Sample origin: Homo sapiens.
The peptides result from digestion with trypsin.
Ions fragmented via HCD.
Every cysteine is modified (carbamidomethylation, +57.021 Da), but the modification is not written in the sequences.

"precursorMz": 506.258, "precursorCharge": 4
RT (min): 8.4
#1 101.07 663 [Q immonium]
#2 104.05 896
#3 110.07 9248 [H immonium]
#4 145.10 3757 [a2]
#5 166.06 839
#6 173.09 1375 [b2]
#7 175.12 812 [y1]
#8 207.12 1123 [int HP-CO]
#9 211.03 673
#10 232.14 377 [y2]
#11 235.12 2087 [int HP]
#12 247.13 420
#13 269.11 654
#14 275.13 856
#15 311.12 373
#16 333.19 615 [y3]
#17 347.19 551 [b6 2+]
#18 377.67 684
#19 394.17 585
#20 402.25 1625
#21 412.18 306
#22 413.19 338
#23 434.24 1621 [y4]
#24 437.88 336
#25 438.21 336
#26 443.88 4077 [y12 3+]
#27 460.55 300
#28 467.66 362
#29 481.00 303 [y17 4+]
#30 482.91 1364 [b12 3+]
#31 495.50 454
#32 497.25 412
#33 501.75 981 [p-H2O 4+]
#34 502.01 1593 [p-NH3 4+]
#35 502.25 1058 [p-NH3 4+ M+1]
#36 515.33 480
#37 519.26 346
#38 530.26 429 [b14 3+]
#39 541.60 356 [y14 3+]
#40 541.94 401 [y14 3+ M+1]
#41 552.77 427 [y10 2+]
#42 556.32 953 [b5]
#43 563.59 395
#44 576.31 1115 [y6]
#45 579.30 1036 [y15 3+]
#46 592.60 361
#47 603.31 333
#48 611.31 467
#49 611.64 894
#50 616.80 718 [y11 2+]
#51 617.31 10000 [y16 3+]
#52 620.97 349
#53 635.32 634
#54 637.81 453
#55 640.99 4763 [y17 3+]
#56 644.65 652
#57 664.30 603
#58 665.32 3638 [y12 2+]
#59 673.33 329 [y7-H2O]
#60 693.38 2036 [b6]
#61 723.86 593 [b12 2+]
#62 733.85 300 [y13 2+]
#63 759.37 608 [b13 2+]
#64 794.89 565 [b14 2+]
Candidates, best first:
* TANLRHPQRPCDAATTGR | 99%
Modified residues: only the fixed ones
Calculated monoisotopic mass: 2020.9973 Da
Intensity explained: 78%
Backbone bonds with an ion: 14 of 17
Neutral mass: 2021.003 Da
Stretches of unproven order: R9-D12